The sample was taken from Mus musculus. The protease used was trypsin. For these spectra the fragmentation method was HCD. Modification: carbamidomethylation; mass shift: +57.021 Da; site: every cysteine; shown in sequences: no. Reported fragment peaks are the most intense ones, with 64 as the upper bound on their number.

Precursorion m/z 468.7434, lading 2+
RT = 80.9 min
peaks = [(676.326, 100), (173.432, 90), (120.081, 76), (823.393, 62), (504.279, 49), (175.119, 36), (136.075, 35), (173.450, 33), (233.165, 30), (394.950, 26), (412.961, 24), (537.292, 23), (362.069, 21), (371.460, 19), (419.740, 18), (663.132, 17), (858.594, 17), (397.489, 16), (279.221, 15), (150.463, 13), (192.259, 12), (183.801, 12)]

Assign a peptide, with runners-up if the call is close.
1. LFGDITDR (almost certain, 98%)

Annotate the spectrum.
175.12 → y1
504.28 → y4
676.33 → y6
823.39 → y7
233.17 → a2
120.08 → F immonium

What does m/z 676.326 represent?
m/z 676.326 is labelled y6, which refers to the last 6 residues (GDITDR), charge 1+.